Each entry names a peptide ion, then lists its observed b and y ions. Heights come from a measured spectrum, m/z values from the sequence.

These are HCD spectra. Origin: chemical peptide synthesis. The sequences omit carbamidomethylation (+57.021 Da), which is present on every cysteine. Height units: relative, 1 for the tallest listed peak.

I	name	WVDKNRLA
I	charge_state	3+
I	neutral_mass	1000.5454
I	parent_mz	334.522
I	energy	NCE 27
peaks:
203.139 | 0.070 (y2)
301.193 | 0.370 (y5++)
358.706 | 0.520 (y6++)
359.240 | 0.160 (y3)
408.240 | 0.580 (y7++)
473.283 | 1.000 (y4)
601.378 | 0.500 (y5)
716.405 | 0.660 (y6)

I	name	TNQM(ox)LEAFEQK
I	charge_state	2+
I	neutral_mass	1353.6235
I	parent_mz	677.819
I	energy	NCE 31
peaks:
147.113 | 0.320 (y1)
216.098 | 0.600 (b2)
275.171 | 0.570 (y2)
344.156 | 0.450 (b3)
404.214 | 0.360 (y3)
432.727 | 0.020 (y7++)
491.192 | 0.270 (b4)
506.244 | 0.050 (y8++)
551.282 | 0.590 (y4)
570.274 | 0.120 (y9++)
604.276 | 0.070 (b5)
622.320 | 1.000 (y5)
627.295 | 0.070 (y10++)
751.362 | 0.880 (y6)
804.356 | 0.070 (b7)
864.446 | 0.900 (y7)
951.424 | 0.020 (b8)
1011.482 | 0.500 (y8)
1080.467 | 0.010 (b9)
1139.540 | 0.170 (y9)
1253.583 | 0.010 (y10)

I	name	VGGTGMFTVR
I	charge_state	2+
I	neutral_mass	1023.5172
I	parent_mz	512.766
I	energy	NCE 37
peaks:
157.097 | 0.260 (b2)
175.119 | 0.370 (y1)
214.119 | 0.110 (b3)
274.187 | 0.060 (y2)
327.176 | 0.010 (y5++)
375.235 | 0.150 (y3)
406.210 | 0.060 (y7++)
522.303 | 0.360 (y4)
653.344 | 0.190 (y5)
710.365 | 0.520 (y6)
811.413 | 0.110 (y7)
868.435 | 0.300 (y8)
925.456 | 1.000 (y9)

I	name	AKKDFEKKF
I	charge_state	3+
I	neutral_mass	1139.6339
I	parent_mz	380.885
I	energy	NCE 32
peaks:
164.621 | 0.040 (b3++)
166.086 | 1.000 (y1)
200.139 | 0.320 (b2)
222.134 | 0.200 (b4++)
276.163 | 0.040 (y4++)
294.181 | 0.960 (y2)
328.234 | 0.050 (b3)
349.697 | 0.340 (y5++)
407.211 | 0.050 (y6++)
422.276 | 0.610 (y3)
424.237 | 0.060 (b7++)
443.261 | 0.280 (b4)
471.258 | 0.700 (y7++)
488.285 | 0.140 (b8++)
535.306 | 0.320 (y8++)
551.319 | 0.440 (y4)
590.330 | 0.080 (b5)
698.387 | 0.250 (y5)
719.372 | 0.150 (b6)
813.414 | 0.400 (y6)
847.467 | 0.060 (b7)
941.509 | 0.180 (y7)

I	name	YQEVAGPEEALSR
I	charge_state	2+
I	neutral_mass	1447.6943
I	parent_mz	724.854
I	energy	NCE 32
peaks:
175.119 | 0.060 (y1)
262.151 | 0.050 (y2)
292.129 | 0.820 (b2)
375.235 | 0.040 (y3)
401.209 | 0.050 (y7++)
421.172 | 0.560 (b3)
429.719 | 0.020 (y8++)
446.272 | 0.110 (y4)
465.238 | 0.010 (y9++)
520.240 | 0.080 (b4)
575.315 | 0.090 (y5)
591.277 | 0.020 (b5)
704.357 | 0.020 (y6)
801.410 | 0.310 (y7)
858.432 | 0.850 (y8)
929.469 | 1.000 (y9)
1028.537 | 0.390 (y10)
1157.580 | 0.600 (y11)